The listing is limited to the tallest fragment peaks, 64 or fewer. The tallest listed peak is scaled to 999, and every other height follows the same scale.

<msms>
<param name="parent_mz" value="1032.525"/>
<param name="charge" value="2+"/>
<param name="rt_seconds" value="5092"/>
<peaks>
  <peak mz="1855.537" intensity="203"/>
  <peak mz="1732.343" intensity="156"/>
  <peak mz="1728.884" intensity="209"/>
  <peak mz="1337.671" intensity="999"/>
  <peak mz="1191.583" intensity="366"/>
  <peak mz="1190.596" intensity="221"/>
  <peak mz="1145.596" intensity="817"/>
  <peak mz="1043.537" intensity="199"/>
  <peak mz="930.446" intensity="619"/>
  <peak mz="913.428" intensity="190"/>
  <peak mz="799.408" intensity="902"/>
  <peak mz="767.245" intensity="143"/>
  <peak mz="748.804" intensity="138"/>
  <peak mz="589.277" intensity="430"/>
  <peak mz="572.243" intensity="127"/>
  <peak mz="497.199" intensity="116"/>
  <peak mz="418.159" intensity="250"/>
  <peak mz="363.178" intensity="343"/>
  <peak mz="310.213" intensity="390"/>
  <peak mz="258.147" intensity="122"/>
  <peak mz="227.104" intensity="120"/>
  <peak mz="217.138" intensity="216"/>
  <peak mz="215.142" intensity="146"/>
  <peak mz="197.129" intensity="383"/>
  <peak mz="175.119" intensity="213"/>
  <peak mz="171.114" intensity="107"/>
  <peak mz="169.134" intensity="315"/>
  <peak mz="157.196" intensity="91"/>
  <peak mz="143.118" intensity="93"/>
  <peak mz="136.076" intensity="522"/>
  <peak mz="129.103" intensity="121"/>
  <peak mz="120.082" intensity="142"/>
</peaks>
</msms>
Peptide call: TSNDPVLFFIMPIPEGMR
Est. probability: 99%
Modified residues: none; Molecular formula: C94H146N22O26S2; Matched intensity: 63%; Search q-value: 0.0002; Protein: Isoamylase (FUT82_11675, A0A0B7GW60); Residues: 87-104; Observed mass: 2063.035 Da; Order not shown by the fragments: T1-D4, P5-L7, P12-I13, P14-E15, G16-M17
Peak assignments:
1337.671 → y(11)
799.408 → y(7)
930.446 → y(8)
589.277 → y(5)
310.213 → int(PVL)
197.129 → int(PV)
363.178 → y(3)
169.134 → int(PV-CO)
418.159 → b(4)
1190.596 → y(10)
175.119 → y(1)
1043.537 → y(9)
913.428 → y(8)-NH3
120.082 → immonium F
572.243 → y(5)-NH3
227.104 → int(PE)
497.199 → b(5)-H2O

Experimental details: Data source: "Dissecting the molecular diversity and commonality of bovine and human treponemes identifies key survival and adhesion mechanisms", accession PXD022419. Sample details: material: cell pellet. Digestion was done with trypsin. Instrument | Q Exactive.